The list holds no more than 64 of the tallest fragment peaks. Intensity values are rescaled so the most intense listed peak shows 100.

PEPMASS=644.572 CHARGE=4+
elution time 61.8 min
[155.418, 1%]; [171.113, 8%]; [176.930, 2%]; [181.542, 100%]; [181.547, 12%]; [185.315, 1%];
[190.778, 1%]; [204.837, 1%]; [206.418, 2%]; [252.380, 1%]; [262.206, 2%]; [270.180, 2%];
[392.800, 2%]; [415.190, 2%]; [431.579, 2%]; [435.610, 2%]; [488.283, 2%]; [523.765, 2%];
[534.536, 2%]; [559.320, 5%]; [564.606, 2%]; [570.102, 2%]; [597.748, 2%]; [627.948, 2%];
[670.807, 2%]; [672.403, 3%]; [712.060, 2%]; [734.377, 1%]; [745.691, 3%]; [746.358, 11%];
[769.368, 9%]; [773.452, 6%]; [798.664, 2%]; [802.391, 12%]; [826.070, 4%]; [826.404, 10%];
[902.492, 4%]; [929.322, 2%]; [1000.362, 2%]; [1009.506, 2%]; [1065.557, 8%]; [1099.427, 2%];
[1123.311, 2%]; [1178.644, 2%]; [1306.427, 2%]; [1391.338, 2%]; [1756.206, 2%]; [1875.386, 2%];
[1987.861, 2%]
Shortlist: {"VAVAGC(cam)C(cam)HGELDKIYETLALAER": "near certain, 99%"}
Modified residues: carbamidomethylation on C6 and carbamidomethylation on C7; Chemical formula: C110H179N31O36S2; Share of listed intensity explained: 31%; Taxon: Homo sapiens
Annotation: 171.11 (b2), 270.18 (b3), 488.28 (y4), 559.32 (y5), 672.40 (y6), 745.69 (y19(3+)), 769.37 (y20(3+)), 773.45 (y7), 802.39 (y21(3+)), 826.07 (y22(3+)), 826.40 (y22(3+) isotope), 902.49 (y8), 1009.51 (y17(2+)), 1065.56 (y9), 1178.64 (y10)

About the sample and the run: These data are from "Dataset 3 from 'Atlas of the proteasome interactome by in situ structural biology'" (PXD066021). The sample is from Homo sapiens. Sample details: strain: HCT116; material: cells; genotype: RPN11 biotin-TEV tagged knock-in; treatment: in situ SDA UV crosslinking. Enzyme: trypsin. The measurements were made on Orbitrap Eclipse.